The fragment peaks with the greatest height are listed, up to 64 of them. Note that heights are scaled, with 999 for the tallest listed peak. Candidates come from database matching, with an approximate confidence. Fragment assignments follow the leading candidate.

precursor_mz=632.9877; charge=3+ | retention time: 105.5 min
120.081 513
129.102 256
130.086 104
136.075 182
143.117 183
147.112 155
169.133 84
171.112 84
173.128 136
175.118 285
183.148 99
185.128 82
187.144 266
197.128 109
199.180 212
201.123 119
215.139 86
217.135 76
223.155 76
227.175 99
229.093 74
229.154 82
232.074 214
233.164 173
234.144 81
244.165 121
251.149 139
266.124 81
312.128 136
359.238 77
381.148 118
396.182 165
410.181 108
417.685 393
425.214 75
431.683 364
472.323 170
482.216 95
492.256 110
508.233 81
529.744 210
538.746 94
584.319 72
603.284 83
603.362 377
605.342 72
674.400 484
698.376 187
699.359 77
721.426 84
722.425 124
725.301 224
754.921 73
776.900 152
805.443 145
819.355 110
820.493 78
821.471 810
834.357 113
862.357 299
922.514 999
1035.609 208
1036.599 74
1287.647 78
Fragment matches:
  175.118 y1
  359.238 y3
  472.323 y4
  603.362 y5
  674.400 y6
  821.471 y7
  922.514 y8
  776.900 y13++
  232.074 b2
  482.216 b4
  725.301 b6
  862.357 b7
  431.683 b7++
  538.746 b9++
  529.744 b9-H2O++
  185.128 internal LA
  187.144 internal IT-CO
  197.128 internal IT-H2O
  199.180 internal LL-CO
  215.139 internal IT
  223.155 internal LH-CO
  227.175 internal LL
  251.149 internal LH
  266.124 internal HQ
  381.148 internal HQD
  120.081 Imm-F
Sequence: [+43.0058]-GMLHQDHITFAMLLAR
P(correct): 0.99
Alternative assignments: n/a
Modifications: carbamylation on the N-terminus; Bonds covered: 12 of 15; Protein match: Cytoplasmic dynein 1 heavy chain 1 (DYNC1H1, Q14204); Location: 3874-3889; Neutral mass: 1895.941 Da; Stretches of unproven order: G1-M2, Q5-D6, L14-A15

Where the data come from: Source organism: Homo sapiens. Recorded for this sample: run type: fraction series; strain: HEK293; material: cells; dose: 1 mg peptide; fraction: 04. The enzyme used for digestion was trypsin. The data were collected using HCD fragmentation.